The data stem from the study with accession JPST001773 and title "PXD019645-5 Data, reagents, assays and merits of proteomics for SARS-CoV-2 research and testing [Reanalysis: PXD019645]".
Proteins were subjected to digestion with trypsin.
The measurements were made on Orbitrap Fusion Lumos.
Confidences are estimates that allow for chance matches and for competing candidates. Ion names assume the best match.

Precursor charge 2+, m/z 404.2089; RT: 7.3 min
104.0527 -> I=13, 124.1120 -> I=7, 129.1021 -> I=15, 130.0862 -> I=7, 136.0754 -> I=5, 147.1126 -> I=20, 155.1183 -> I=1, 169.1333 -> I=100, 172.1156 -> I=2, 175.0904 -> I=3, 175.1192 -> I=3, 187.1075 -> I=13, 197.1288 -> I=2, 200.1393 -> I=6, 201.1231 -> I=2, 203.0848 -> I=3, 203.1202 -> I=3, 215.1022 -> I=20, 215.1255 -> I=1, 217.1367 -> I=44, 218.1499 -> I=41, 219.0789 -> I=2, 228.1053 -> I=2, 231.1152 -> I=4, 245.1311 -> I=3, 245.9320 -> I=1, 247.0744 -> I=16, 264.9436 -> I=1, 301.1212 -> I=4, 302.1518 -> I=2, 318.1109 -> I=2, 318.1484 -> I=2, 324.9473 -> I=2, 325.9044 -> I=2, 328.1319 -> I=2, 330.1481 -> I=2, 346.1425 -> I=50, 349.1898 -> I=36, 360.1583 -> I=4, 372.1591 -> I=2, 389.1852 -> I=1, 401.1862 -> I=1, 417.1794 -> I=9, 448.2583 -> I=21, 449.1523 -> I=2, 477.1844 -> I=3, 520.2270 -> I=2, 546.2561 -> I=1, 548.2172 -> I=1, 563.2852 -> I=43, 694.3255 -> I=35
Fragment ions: y1 +K at 147.1126, y2 +A at 218.1499, y3 +M at 349.1898, y4 +V at 448.2583, y5 +D at 563.2852, y6 +M at 694.3255, b2 +LM at 245.1311, b3 +D at 360.1583, y1-H2O at 129.1021, y1-NH3 at 130.0862, y2-H2O at 200.1393, y2-NH3 at 201.1231, y5-NH3 at 546.2561, a2 at 217.1367, internal-MA-CO at 175.0904, internal-DV-CO at 187.1075, internal-MA at 203.0848, internal-VM-CO at 203.1202, internal-DV at 215.1022, internal-MD-CO at 219.0789, internal-VM at 231.1152, internal-MD at 247.0744, internal-VMA at 302.1518, internal-MDV at 346.1425, internal-DVMA at 417.1794, internal-MDVM at 477.1844, imm(M) at 104.0527
Proposed peptide: LMDVMAK
Estimated confidence: 0.99
Calculated monoisotopic mass: 806.4030 Da; Precursor error: +0.3 ppm; Share of listed intensity explained: 73%; Cleavages seen: 6 of 6; Observed mass: 806.403 Da; Order not fixed by the main ion series: none